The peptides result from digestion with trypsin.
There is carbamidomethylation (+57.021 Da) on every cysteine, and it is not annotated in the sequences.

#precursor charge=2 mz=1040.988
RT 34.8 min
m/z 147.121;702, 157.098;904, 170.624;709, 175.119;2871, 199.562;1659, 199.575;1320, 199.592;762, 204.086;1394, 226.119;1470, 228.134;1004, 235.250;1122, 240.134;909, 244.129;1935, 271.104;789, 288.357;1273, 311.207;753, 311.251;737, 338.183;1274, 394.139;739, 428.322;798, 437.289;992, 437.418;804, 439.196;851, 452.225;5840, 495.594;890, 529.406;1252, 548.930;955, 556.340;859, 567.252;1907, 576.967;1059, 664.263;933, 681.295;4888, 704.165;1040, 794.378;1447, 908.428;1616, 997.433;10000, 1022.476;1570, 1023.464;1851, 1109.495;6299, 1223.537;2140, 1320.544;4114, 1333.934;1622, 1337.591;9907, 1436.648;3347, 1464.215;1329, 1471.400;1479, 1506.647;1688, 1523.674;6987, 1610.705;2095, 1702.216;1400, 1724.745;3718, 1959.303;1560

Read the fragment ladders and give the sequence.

The precursor at m/z 1040.988, charge 2+, has a neutral mass of 2079.961 Da.

y ions in order from the C-terminus, measured from water plus a proton (19.018):
y1 175.119: +156.101 = R
y2 338.183: +163.064 = Y
y3 452.225: +114.042 = N
y4 567.252: +115.027 = D
y5 681.295: +114.043 = N
y6 794.378: +113.083 = L/I
y7 908.428: +114.050 = N
y8 1022.476: +114.048 = N
y9 1109.495: +87.019 = S
y10 1223.537: +114.042 = N
y11 1337.591: +114.054 = N
y12 1436.648: +99.057 = V
y13 1523.674: +87.026 = S
y14 1610.705: +87.031 = S
y15 1724.745: +114.040 = N
From the last y ion to the intact peptide (MH+): 356.22 = a stretch that the mass alone does not identify

b-ion ladder, read starting at the N-terminus, from a single proton (1.007):
b? 157.098: +156.091 = a gap consistent with R, or G + V
b? 244.129: +87.031 = S

b 244.129 plus y 1724.745 differs from the neutral mass plus two protons by 113.10 = L/I

Combined: <gap 156.091>SLNSSVNNSNNLNDNYR. These steps give only the mass of each gap. Each L may be isoleucine.

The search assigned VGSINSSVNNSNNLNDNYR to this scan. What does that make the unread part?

VG weighs 156.090, for the gap of 156.091.
The peptide's calculated mass is 2079.957 Da.

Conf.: 0.99
Explained peaks:
| m/z | ion |
|---|---|
| 1337.591 | y11 |
| 1523.674 | y13 |
| 1109.495 | y9 |
| 452.225 | y3 |
| 681.295 | y5 |
| 1320.544 | y11-NH3 |
| 1724.745 | y15 |
| 1436.648 | y12 |
| 175.119 | y1 |
| 1223.537 | y10 |
| 1610.705 | y14 |
| 244.129 | b3 |
| 567.252 | y4 |
| 1506.647 | y13-NH3 |
| 908.428 | y7 |
| 1022.476 | y8 |
| 226.119 | b3-H2O |
| 794.378 | y6 |
| 338.183 | y2 |
| 228.134 | int IN |
| 664.263 | y5-NH3 |
| 157.098 | b2 |